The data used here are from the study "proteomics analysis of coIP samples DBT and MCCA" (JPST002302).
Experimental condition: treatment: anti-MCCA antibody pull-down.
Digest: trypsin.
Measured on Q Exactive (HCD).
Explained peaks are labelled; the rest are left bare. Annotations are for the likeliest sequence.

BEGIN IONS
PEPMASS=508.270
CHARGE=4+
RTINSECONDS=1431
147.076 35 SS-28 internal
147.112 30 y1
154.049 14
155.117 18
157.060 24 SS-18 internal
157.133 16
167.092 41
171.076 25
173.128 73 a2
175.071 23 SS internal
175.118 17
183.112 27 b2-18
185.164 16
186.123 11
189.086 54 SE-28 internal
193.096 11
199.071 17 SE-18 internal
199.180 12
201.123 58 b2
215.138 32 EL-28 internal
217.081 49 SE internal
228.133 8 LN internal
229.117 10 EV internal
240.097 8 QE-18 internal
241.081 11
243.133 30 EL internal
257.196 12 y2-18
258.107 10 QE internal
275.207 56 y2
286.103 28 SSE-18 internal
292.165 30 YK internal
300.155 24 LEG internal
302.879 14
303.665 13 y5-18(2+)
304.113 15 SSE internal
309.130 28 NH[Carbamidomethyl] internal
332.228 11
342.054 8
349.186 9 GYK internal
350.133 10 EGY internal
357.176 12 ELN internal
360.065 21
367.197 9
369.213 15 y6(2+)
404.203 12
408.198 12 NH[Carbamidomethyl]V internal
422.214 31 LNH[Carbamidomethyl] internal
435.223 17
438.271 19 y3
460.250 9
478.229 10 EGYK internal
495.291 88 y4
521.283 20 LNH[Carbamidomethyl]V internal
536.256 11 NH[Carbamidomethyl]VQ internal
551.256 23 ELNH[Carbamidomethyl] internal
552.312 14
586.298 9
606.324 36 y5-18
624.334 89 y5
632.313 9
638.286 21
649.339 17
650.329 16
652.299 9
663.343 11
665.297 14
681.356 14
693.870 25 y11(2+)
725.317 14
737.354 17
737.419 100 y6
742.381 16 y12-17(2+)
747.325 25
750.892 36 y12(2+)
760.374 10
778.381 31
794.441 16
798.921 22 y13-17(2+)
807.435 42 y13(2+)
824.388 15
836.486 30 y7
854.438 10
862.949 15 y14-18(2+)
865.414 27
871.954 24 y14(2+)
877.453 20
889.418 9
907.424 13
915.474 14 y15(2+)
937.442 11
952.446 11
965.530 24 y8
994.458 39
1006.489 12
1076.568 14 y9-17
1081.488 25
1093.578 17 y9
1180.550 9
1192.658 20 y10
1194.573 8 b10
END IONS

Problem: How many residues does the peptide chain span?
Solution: 17 residues long.

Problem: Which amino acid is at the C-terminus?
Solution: Lysine, symbol K.

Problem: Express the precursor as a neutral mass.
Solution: The neutral mass is 2029.051 Da, from (m/z − 1.00728) × 4.

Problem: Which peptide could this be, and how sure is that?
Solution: LSSELNH[Carbamidomethyl]VQEVLEGYKK
Confidence: 0.90

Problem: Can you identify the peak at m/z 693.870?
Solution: The m/z 693.870 peak is y11(2+), meaning the last 11 residues (HVQEVLEGYKK), charge 2+.

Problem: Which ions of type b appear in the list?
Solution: b2 and b10.

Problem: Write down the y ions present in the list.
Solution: y1, y2, y3, y4, y5, y6, y7, y8, y9, y10, y11, y12, y13, y14 and y15.

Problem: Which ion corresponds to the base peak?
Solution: m/z 737.419: y6, the last 6 residues (LEGYKK), charge 1+.